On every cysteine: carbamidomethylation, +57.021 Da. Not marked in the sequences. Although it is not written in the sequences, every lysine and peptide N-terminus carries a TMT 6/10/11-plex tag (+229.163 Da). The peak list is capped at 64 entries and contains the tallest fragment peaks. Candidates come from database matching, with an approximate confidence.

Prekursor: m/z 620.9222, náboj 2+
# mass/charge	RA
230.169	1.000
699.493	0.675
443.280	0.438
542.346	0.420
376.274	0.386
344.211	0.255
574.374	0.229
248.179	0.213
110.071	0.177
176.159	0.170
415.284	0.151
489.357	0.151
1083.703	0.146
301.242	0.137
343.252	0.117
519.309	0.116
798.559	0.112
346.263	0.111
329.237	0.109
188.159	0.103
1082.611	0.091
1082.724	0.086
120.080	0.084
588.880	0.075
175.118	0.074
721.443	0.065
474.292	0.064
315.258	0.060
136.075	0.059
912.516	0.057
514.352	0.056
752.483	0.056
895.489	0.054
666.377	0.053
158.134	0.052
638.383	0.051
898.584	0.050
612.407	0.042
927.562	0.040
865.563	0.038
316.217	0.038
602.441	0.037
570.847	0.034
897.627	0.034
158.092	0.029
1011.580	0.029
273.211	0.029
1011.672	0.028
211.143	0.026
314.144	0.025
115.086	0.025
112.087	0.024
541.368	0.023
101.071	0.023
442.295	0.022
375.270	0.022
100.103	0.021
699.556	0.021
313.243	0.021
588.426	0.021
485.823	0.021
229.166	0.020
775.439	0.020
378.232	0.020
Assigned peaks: 230.169: tag ion, 699.493: y4, 443.280: b2, 542.346: b3, 376.274: y1, 344.211: b1, 415.284: a2, 489.357: y2, 798.559: y5, 514.352: a3, 752.483: b5, 612.407: precursor-NH3²⁺, 865.563: b6, 316.217: a1, 602.441: y3, 897.627: y6, 211.143: int PL
Best candidate: NVVPLLK - 95%
Precursor mass error: -1.8 ppm | Explained intensity: 56% | Precursor neutral mass: 1239.830 Da

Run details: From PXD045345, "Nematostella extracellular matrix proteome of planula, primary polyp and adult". This sample is of Nematostella vectensis origin. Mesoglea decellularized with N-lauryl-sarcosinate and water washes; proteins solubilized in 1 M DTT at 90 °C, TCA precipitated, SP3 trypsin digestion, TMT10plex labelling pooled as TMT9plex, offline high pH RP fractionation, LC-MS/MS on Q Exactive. The sample: material: decellularized mesoglea (extracellular matrix). Cleavage enzyme: trypsin. Which instrument? Q Exactive.